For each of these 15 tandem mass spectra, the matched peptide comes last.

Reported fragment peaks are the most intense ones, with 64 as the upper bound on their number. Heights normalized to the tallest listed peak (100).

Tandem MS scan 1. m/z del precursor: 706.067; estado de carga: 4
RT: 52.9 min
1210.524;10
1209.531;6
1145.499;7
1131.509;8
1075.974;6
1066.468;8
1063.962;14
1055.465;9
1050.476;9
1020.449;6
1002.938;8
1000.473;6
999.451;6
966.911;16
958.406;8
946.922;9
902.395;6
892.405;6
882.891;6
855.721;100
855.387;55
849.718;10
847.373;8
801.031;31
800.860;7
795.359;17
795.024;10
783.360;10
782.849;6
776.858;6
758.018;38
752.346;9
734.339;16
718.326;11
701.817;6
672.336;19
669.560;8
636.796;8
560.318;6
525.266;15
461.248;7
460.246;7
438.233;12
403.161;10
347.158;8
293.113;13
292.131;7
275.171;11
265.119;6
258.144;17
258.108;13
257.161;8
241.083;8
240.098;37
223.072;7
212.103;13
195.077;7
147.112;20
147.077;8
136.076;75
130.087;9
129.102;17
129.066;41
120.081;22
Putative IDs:
1) EQYEAC(+57.02)RAEVNRADEEAQFSYQK: 0.90
Share of listed intensity explained: 64% | Organism: Trichoplusia ni | Residues whose order the peaks leave open: E1-Q2, C6-E15, E16-Q18
Assignments:
120.081 immonium F
129.102 y1-H2O
130.087 y1-NH3
136.076 immonium Y
147.112 y1
240.098 b2-H2O
241.083 b2-NH3
257.161 y2-H2O
258.108 b2
258.144 y2-NH3
265.119 int. YE-CO
275.171 y2
292.131 int. QY
293.113 int. YE
403.161 b3-H2O
438.233 y3
525.266 y4
672.336 y5
734.339 y18 3+
758.018 y19 3+
783.360 y6-NH3
801.031 y20 3+
855.387 y21 3+
855.721 y21 3+ isotope
902.395 b15-H2O 2+
966.911 b16-H2O 2+
1000.473 y8

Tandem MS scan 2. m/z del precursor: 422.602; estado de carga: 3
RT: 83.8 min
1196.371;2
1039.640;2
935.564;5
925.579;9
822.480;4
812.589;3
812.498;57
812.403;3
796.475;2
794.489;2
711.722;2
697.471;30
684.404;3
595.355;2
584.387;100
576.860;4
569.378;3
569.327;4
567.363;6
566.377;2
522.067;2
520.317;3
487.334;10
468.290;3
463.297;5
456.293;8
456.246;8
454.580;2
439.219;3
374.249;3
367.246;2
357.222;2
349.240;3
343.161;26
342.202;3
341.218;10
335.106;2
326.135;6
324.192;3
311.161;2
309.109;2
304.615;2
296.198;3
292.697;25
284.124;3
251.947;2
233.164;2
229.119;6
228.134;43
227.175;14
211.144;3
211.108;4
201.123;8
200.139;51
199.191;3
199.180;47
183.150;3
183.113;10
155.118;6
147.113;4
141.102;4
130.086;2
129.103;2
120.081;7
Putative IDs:
1) LLNIDIPLRAK: 0.99
Share of listed intensity explained: 82% | Organism: Trichoplusia ni | Residues whose order the peaks leave open: R9-A10
Assignments:
129.103 y1-H2O
130.086 y1-NH3
147.113 y1
183.150 int. IP-CO
199.180 a2
200.139 y2-H2O
201.123 y2-NH3
211.144 int. IP
227.175 b2
228.134 int. LN
229.119 int. ID
292.697 y5 2+
324.192 b3-NH3
341.218 b3
342.202 int. IDI
343.161 int. NID
349.240 y6 2+
357.222 y3-NH3
367.246 int. PLR
374.249 y3
456.246 int. LNID
463.297 y8 2+
487.334 y4
520.317 y9 2+
567.363 y5-NH3
569.327 b5
576.860 y10 2+
584.387 y5
697.471 y6
794.489 y7-H2O
812.498 y7
925.579 y8

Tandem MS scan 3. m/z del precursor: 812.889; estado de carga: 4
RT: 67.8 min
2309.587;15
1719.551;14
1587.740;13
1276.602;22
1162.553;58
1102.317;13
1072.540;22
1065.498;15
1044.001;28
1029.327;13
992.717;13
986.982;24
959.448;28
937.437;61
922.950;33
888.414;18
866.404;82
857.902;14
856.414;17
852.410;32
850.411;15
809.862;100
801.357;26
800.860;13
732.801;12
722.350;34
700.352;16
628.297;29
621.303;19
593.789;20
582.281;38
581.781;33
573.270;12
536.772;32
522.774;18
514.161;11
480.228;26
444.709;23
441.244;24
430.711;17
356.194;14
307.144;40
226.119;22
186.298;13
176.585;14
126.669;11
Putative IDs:
1) YGRHNPYAINSTEDLLQNPQSQTSNIC(+57.02)K: 0.99
Share of listed intensity explained: 77% | Organism: Trichoplusia ni | Residues whose order the peaks leave open: Y1-N5, P6-Y7, S11-D14, S24-I26, C27-K28
Assignments:
226.119 int. PQ
307.144 y2
356.194 int. LQN
444.709 b7 2+
480.228 b8 2+
536.772 b9 2+
573.270 y10-NH3 2+
581.781 y10 2+
582.281 y10 2+ isotope
593.789 b10 2+
621.303 y5
628.297 b5
722.350 y6
800.860 b14-H2O 2+
801.357 b14-NH3 2+
809.862 b14 2+
850.411 y7
857.902 b15-NH3 2+
866.404 b15 2+
888.414 b7
922.950 b16 2+
937.437 y8
959.448 b8
986.982 b17 2+
1044.001 b18 2+
1065.498 y9
1072.540 b9
1162.553 y10
1276.602 y11

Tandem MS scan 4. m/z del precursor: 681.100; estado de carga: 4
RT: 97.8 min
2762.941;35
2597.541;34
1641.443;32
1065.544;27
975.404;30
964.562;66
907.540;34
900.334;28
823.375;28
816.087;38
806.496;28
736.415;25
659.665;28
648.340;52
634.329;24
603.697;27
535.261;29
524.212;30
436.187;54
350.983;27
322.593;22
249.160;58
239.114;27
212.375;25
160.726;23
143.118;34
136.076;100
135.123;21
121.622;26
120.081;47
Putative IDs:
1) YILRFLTGLAADHEPTQM(+15.99)LVC(+57.02)EK: 0.90
Share of listed intensity explained: 50% | Organism: Trichoplusia ni | Residues whose order the peaks leave open: Y1-L6, L9-H13, E14-M18, E22-K23
Assignments:
120.081 immonium F
136.076 immonium Y
249.160 a2
436.187 y3
535.261 y4
648.340 y5
736.415 b13 2+
806.496 b6
816.087 b21 3+
907.540 b7
964.562 b8

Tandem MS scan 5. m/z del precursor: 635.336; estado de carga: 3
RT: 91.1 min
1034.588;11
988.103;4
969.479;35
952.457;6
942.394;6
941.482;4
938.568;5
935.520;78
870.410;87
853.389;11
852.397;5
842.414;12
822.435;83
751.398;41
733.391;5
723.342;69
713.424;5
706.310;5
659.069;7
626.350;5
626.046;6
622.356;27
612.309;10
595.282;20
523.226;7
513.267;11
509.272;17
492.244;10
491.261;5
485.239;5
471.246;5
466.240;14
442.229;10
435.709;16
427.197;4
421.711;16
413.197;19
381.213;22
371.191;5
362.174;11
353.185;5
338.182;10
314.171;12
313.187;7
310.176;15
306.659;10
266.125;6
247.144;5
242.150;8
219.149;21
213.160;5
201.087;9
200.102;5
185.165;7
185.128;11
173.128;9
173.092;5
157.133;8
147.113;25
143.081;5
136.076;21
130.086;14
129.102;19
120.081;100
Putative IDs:
1) SLHQEQFVLAELQAYK: 0.99
Share of listed intensity explained: 89% | Organism: Trichoplusia ni | Residues whose order the peaks leave open: S1-H3
Assignments:
120.081 immonium F
129.102 y1-H2O
130.086 y1-NH3
136.076 immonium Y
147.113 y1
157.133 int. LA-CO
173.092 int. AE-CO
173.128 a2
185.128 int. LA
185.165 int. VL-CO
200.102 int. QA
201.087 int. AE
213.160 int. VL
219.149 int. FV-CO
242.150 int. LQ
247.144 int. FV
266.125 int. HQ
310.176 y2
313.187 int. LQA
314.171 int. LAE
338.182 b3
362.174 b6 2+
371.191 int. ELQ
381.213 y3
427.197 b7-NH3 2+
435.709 b7 2+
442.229 int. AELQ
466.240 b4
485.239 b8 2+
491.261 y4-H2O
492.244 y4-NH3
509.272 y4
523.226 int. HQEQ
595.282 b5
622.356 y5
706.310 b6-NH3
723.342 b6
733.391 y6-H2O
751.398 y6
822.435 y7
842.414 a7
852.397 b7-H2O
853.389 b7-NH3
870.410 b7
935.520 y8
941.482 a8
952.457 b8-NH3
969.479 b8
1034.588 y9

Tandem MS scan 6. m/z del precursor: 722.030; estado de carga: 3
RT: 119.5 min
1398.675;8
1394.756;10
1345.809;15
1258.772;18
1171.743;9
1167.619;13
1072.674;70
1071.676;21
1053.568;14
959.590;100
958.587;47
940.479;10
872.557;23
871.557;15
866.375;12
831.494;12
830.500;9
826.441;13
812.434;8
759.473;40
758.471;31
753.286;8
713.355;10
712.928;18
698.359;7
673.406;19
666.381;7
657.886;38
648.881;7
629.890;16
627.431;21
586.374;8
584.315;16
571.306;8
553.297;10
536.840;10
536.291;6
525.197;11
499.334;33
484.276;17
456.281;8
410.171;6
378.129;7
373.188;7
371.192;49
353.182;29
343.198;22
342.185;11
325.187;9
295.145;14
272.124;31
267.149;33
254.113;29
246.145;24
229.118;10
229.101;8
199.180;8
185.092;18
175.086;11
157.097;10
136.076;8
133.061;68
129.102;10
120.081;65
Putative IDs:
1) FFDDPMLLELARQDVQLN: 0.90
Share of listed intensity explained: 25% | Organism: Trichoplusia ni | Residues whose order the peaks leave open: P5-M6, L8-Q16
Assignments:
120.081 immonium F
133.061 y1
229.118 y2-NH3
246.145 y2
267.149 a2
295.145 b2
342.185 int. PML
378.129 int. FDD
410.171 b3
525.197 b4
584.315 y10-H2O 2+
753.286 b6
866.375 b7
1167.619 y10-H2O
1394.756 y12-NH3

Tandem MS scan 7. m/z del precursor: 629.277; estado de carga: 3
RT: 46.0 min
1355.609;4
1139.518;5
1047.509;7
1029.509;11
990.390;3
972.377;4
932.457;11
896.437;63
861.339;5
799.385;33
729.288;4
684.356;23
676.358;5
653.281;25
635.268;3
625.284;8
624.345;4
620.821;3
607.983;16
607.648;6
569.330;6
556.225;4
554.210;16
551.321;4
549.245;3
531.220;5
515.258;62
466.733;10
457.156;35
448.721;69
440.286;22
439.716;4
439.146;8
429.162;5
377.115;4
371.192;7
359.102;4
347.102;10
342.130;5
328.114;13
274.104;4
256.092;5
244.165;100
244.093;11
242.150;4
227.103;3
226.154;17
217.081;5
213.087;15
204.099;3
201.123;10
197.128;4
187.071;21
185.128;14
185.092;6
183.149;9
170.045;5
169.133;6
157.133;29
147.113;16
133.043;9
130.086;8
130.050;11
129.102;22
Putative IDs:
1) ALGEC(+57.02)SEGGEPDDEPVPK: 0.99
Share of listed intensity explained: 76% | Organism: Trichoplusia ni | Residues whose order the peaks leave open: A1-L2, S6-E7, P15-V16
Assignments:
129.102 y1-H2O
130.086 y1-NH3
133.043 immonium C(cam)
147.113 y1
157.133 a2
169.133 int. PV-CO
185.092 int. PD-CO
185.128 b2
187.071 int. GE
197.128 int. PV
213.087 int. PD
217.081 int. SE
226.154 y2-H2O
227.103 int. EP
242.150 b3
244.093 int. EGG
244.165 y2
256.092 int. SEG-H2O
274.104 int. SEG
328.114 int. PDD
342.130 int. EPD
347.102 int. GEC(+57.02)
359.102 int. EC(+57.02)S-H2O
371.192 b4
377.115 int. EC(+57.02)S
439.716 y8-H2O 2+
440.286 y4
448.721 y8 2+
457.156 int. EPDD
531.220 b5
551.321 y5-H2O
554.210 int. PDDEP
569.330 y5
653.281 int. PDDEPV
684.356 y6
729.288 b7-H2O
799.385 y7
861.339 b9
896.437 y8
972.377 b10-H2O
990.390 b10
1139.518 y11

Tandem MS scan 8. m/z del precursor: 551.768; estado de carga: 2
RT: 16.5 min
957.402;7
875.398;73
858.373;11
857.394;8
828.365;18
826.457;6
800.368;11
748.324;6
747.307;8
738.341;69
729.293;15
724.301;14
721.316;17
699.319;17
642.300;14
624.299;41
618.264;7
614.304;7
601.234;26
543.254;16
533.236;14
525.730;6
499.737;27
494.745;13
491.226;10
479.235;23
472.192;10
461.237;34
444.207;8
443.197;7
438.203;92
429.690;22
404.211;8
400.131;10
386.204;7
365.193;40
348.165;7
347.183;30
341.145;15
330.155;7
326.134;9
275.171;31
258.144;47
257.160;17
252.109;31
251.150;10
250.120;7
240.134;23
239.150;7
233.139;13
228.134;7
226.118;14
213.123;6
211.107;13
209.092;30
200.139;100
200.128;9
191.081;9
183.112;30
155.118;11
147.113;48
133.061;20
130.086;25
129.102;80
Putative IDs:
1) NLHNYGEQK: 0.99
Share of listed intensity explained: 73% | Organism: Trichoplusia ni | Residues whose order the peaks leave open: none
Assignments:
129.102 y1-H2O
130.086 y1-NH3
147.113 y1
200.139 a2
211.107 b2-NH3
228.134 b2
251.150 int. LH
252.109 int. HN
257.160 y2-H2O
258.144 y2-NH3
275.171 y2
347.183 b3-H2O
348.165 b3-NH3
365.193 b3
386.204 y3-H2O
404.211 y3
429.690 y7-NH3 2+
438.203 y7 2+
444.207 y4-NH3
461.237 y4
472.192 int. HNYG
479.235 b4
494.745 y8 2+
543.254 precursor-NH3 2+
614.304 a5
624.299 y5
642.300 b5
699.319 b6
721.316 y6-NH3
738.341 y6
800.368 a7
828.365 b7
857.394 y7-H2O
858.373 y7-NH3
875.398 y7

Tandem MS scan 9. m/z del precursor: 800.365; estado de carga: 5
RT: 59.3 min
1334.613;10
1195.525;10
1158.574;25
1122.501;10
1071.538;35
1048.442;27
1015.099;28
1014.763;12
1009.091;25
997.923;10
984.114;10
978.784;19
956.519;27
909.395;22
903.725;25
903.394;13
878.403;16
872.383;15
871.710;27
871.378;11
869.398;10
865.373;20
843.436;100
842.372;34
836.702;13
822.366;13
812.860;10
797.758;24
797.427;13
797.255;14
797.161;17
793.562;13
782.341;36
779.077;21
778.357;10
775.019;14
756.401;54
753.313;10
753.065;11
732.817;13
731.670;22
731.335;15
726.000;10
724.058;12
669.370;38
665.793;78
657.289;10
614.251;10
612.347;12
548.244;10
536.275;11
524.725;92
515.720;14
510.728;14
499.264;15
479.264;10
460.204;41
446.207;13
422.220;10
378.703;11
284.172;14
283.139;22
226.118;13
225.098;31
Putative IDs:
1) HSNTSSPAHEPGQPQSLPHMAMSDSNNSDLSSGLTNHK: 0.99
Share of listed intensity explained: 72% | Organism: Trichoplusia ni | Residues whose order the peaks leave open: H1-S2, N3-S6, P7-A8, P11-Q13, P14-Q15, P18-A21, S23-D24, T35-N36, H37-K38
Assignments:
225.098 b2
226.118 int. QP
283.139 int. PGQ
284.172 y2
378.703 y7 2+
422.220 y8 2+
460.204 b9 2+
499.264 y4
515.720 b10-H2O 2+
524.725 b10 2+
536.275 y10 2+
548.244 b16 3+
612.347 y5
614.251 b6
665.793 b13 2+
669.370 y6
731.335 b21 3+
731.670 b21 3+ isotope
756.401 y7
775.019 b22 3+
778.357 b15 2+
782.341 b8
812.860 b16-H2O 2+
842.372 b24 3+
843.436 y8
869.398 b17-H2O 2+
871.378 b25 3+
871.710 b25 3+ isotope
878.403 b17 2+
909.395 b26 3+
956.519 y9
984.114 y28 3+
1014.763 b29 3+
1015.099 b29 3+ isotope
1048.442 b10
1071.538 y10
1158.574 y11
1334.613 y25 2+

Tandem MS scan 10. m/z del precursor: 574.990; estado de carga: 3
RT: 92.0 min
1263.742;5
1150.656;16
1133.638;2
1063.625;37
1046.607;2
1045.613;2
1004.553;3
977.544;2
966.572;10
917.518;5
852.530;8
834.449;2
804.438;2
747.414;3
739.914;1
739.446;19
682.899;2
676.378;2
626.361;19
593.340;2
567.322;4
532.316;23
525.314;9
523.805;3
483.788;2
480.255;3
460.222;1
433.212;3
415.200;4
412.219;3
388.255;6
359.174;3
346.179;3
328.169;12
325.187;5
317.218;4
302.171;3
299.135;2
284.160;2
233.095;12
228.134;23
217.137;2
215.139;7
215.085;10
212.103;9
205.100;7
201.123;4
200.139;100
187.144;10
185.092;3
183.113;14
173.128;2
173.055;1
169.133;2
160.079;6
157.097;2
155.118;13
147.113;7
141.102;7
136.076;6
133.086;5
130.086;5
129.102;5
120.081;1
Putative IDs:
1) NIMTLSPNLLTHAGIK: 0.99
Share of listed intensity explained: 86% | Organism: Trichoplusia ni | Residues whose order the peaks leave open: N1-I2, G14-I15
Assignments:
129.102 y1-H2O
130.086 y1-NH3
147.113 y1
157.097 int. SP-CO
173.128 int. LS-CO
183.113 int. LS-H2O
185.092 int. SP
187.144 int. TL-CO
200.139 a2
201.123 int. LS
205.100 int. MT-CO
212.103 int. PN
215.085 int. MT-H2O
215.139 int. TL
228.134 b2
233.095 int. MT
284.160 int. TLS-H2O
299.135 int. SPN
302.171 int. TLS
317.218 y3
325.187 int. PNL
328.169 int. IMT-H2O
346.179 int. IMT
359.174 b3
388.255 y4
412.219 int. LSPN
433.212 int. MTLS
460.222 b4
483.788 y9 2+
523.805 y10-NH3 2+
525.314 y5
532.316 y10 2+
567.322 y11-NH3 2+
626.361 y6
676.378 int. PNLLTH
682.899 y13 2+
739.446 y7
852.530 y8
966.572 y9
1045.613 y10-H2O
1046.607 y10-NH3
1063.625 y10
1133.638 y11-NH3
1150.656 y11
1263.742 y12

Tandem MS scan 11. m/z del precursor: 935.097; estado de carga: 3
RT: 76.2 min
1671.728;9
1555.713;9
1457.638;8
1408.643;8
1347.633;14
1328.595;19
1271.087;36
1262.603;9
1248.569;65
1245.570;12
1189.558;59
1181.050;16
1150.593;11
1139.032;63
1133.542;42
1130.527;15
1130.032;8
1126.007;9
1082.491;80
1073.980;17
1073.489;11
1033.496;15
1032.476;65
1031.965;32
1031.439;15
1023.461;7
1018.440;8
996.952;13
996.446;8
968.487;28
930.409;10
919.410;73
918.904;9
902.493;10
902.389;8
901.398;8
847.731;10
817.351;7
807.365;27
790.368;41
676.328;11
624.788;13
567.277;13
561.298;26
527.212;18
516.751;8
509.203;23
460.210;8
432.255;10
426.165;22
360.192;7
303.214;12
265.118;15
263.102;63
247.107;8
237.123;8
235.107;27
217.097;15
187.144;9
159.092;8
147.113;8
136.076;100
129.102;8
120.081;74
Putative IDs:
1) FDYTLTARPC(+57.02)C(+57.02)AVDTIENDEERK: 0.99
Share of listed intensity explained: 86% | Organism: Trichoplusia ni | Residues whose order the peaks leave open: P9-A12
Assignments:
120.081 immonium F
129.102 y1-H2O
136.076 immonium Y
147.113 y1
235.107 a2
237.123 int. YT-CO
247.107 int. YT-H2O
263.102 b2
265.118 int. YT
303.214 y2
426.165 b3
432.255 y3
460.210 y7 2+
509.203 b4-H2O
516.751 y8 2+
527.212 b4
561.298 y4
567.277 y9 2+
624.788 y10 2+
676.328 y5
790.368 y6
847.731 y21 3+
901.398 y7-H2O
902.389 y7-NH3
919.410 y7
968.487 b8
996.446 y16 2+
996.952 y16 2+ isotope
1023.461 y17-NH3 2+
1031.965 y17 2+
1032.476 y17 2+ isotope
1073.489 y18-H2O 2+
1073.980 y18-NH3 2+
1082.491 y18 2+
1130.032 y19-H2O 2+
1130.527 y19-NH3 2+
1133.542 y9
1139.032 y19 2+
1181.050 y20-NH3 2+
1189.558 y20 2+
1248.569 y10
1271.087 y21 2+
1328.595 y22 2+
1347.633 y11
1555.713 b13

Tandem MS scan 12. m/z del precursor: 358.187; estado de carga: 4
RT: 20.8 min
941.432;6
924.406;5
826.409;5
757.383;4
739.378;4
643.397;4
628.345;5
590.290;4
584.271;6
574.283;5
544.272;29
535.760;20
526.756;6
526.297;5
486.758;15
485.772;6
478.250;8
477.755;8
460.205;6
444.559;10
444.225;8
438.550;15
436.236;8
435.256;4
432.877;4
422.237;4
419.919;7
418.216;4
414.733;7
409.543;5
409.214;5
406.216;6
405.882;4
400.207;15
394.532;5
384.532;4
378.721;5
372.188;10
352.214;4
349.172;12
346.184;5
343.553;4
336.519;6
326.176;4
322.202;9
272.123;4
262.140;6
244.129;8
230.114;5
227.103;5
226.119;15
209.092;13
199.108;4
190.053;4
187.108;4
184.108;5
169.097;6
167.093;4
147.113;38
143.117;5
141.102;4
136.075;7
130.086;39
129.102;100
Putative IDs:
1) VDKDERLPQSDK: 0.99
Share of listed intensity explained: 57% | Residues whose order the peaks leave open: P8-Q9
Assignments:
129.102 y1-H2O
130.086 y1-NH3
147.113 y1
187.108 a2
230.114 y4-H2O 2+
244.129 y2-H2O
262.140 y2
349.172 y3
372.188 b6 2+
405.882 y10 3+
406.216 y10 3+ isotope
422.237 y7 2+
444.225 y11 3+
444.559 y11 3+ isotope
460.205 y4-NH3
477.755 y8-H2O 2+
478.250 y8-NH3 2+
486.758 y8 2+
535.760 y9-NH3 2+
544.272 y9 2+
574.283 y5

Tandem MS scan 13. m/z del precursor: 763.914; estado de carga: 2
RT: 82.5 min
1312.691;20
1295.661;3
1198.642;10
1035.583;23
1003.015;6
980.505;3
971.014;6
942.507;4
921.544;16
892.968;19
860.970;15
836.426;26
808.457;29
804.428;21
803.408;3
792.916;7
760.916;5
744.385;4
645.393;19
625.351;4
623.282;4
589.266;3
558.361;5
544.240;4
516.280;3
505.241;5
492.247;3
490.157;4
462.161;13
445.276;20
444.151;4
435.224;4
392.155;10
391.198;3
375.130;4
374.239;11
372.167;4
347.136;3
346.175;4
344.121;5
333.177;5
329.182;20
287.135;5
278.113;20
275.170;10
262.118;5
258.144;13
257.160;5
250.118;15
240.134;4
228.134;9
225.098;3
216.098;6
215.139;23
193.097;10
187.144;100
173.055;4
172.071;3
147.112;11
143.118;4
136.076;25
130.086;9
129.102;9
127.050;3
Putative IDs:
1) TINYNLYSIAVQK: 0.99
Share of listed intensity explained: 66% | Organism: Trichoplusia ni | Residues whose order the peaks leave open: T1-I2
Assignments:
129.102 y1-H2O
130.086 y1-NH3
136.076 immonium Y
147.112 y1
187.144 a2
215.139 b2
228.134 int. IN
250.118 int. NY-CO
257.160 y2-H2O
258.144 y2-NH3
275.170 y2
278.113 int. NY
329.182 b3
374.239 y3
391.198 int. INY
392.155 int. NYN
435.224 int. YSIA
445.276 y4
492.247 b4
505.241 int. INYN
558.361 y5
589.266 b5-NH3
645.393 y6
808.457 y7
921.544 y8
1035.583 y9
1198.642 y10
1295.661 y11-NH3
1312.691 y11

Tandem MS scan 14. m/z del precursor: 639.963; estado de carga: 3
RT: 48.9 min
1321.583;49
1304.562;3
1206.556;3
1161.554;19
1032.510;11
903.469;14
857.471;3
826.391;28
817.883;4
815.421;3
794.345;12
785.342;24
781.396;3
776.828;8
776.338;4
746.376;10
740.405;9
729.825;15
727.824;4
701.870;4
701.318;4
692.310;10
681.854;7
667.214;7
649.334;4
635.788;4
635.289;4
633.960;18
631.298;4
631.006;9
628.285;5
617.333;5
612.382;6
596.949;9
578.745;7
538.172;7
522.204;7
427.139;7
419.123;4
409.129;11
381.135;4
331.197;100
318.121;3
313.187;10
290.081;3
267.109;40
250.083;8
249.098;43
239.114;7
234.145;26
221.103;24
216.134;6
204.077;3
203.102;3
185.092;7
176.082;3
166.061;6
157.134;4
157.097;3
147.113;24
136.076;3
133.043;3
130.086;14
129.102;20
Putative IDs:
1) EHC(+57.02)EEYGRLLNADPSK: 0.99
Share of listed intensity explained: 69% | Organism: Trichoplusia ni | Residues whose order the peaks leave open: Y6-R8, A12-D13
Assignments:
129.102 y1-H2O
130.086 y1-NH3
133.043 immonium C(cam)
136.076 immonium Y
147.113 y1
157.097 y3-H2O 2+
185.092 int. PS
216.134 y2-H2O
234.145 y2
239.114 a2
249.098 b2-H2O
267.109 b2
290.081 int. C(+57.02)E
313.187 y3-H2O
331.197 y3
409.129 b3-H2O
419.123 int. C(+57.02)EE
427.139 b3
522.204 b8-H2O 2+
538.172 b4-H2O
578.745 b9-H2O 2+
596.949 y15 3+
617.333 y11 2+
631.298 y6
633.960 precursor-H2O 3+
635.289 b10-H2O 2+
635.788 b10-H2O 2+ isotope
667.214 b5-H2O
681.854 y12 2+
692.310 b11-H2O 2+
701.318 b11 2+
727.824 b12-H2O 2+
746.376 y13 2+
785.342 b13-H2O 2+
794.345 b13 2+
817.883 y14-NH3 2+
826.391 y14 2+
857.471 y8

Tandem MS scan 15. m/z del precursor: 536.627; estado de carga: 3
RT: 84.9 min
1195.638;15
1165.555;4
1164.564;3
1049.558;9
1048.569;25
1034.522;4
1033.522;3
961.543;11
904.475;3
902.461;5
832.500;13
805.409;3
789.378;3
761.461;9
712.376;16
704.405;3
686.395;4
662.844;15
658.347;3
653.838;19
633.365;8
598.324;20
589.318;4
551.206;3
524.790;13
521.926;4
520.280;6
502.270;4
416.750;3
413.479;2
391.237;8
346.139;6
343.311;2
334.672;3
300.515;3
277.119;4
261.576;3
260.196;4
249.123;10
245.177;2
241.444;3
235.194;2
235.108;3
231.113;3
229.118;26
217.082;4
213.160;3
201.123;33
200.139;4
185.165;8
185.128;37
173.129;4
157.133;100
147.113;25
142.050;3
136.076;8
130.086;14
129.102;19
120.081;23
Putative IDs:
1) AIVEFSEAKLEMIK: 0.99
Share of listed intensity explained: 84% | Residues whose order the peaks leave open: A1-I2
Assignments:
120.081 immonium F
129.102 y1-H2O
130.086 y1-NH3
147.113 y1
157.133 a2
185.128 b2
185.165 int. IV-CO
200.139 int. AK
201.123 int. VE-CO
213.160 int. IV
217.082 int. SE
229.118 int. VE
235.108 int. FS
249.123 int. EF-CO
260.196 y2
277.119 int. EF
391.237 y3
416.750 y7 2+
502.270 y4-H2O
520.280 y4
524.790 y9 2+
589.318 y10-H2O 2+
598.324 y10 2+
633.365 y5
653.838 y11-H2O 2+
662.844 y11 2+
712.376 y12 2+
761.461 y6
832.500 y7
961.543 y8
1048.569 y9
1195.638 y10

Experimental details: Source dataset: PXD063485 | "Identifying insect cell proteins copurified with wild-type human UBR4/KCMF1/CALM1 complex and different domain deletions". Origin (species): Trichoplusia ni. The sample: strain: High Five cells; material: purified recombinant human UBR4/KCMF1/CALM1 complex with copurified insect proteins; extract: HisTrap affinity and size-exclusion purification. Protein cleavage by trypsin. Recorded with HCD fragmentation (instrument: Orbitrap Exploris 480).